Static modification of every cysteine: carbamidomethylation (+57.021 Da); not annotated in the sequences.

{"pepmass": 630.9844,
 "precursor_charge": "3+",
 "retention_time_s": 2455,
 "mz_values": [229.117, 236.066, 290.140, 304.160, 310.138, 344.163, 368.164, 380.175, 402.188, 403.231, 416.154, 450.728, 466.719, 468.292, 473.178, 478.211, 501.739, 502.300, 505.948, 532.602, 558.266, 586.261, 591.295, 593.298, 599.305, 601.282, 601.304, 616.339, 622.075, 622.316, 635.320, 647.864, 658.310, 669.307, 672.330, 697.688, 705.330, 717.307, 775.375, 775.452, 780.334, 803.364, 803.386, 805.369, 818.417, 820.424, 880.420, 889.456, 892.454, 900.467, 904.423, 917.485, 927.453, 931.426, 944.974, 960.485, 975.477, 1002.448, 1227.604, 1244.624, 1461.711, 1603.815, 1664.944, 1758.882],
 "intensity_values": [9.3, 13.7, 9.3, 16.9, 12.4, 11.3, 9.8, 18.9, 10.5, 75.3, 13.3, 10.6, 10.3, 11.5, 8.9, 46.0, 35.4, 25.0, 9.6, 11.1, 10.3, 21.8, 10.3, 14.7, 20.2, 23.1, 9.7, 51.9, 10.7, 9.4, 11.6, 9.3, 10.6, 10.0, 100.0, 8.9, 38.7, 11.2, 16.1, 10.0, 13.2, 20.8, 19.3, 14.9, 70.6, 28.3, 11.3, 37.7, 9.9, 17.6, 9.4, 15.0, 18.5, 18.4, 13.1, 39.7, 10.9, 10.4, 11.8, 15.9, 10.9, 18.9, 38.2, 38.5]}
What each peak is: 290.140 [y2]; 478.211 [y4]; 591.295 [y5]; 705.330 [y6]; 818.417 [y7]; 889.456 [y8]; 960.485 [y9]; 601.304 [b5]; 672.330 [b6]; 803.364 [b7]; 402.188 [b7^2+]; 931.426 [b8]; 1002.448 [b9]; 501.739 [b9^2+]; 344.163 [y6-18^2+]; 775.375 [a7]
Putative peptide: RDTLDAMQAALNLGMDR (90%)
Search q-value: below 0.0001
Protein's organism: Caulobacter vibrioides
Further peaks fit a co-eluting peptide: DHYGLTQLVLHPETPGFNVVER [z=4] - 304.160 [y2]; 403.231 [y3]; 416.154 [b3]; 473.178 [b4]; 502.300 [y4]; 586.261 [b5]; 616.339 [y5]; 820.424 [y7]; 917.485 [y8]; 1244.624 [y11]; 1758.882 [b16]

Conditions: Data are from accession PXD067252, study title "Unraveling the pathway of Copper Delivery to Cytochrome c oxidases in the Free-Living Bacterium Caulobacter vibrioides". The material is from Caulobacter vibrioides NA1000. Conditions of this sample: strain: NA1000; material: whole cells. Proteins were digested with trypsin. The mass spectrometer was timsTOF Pro.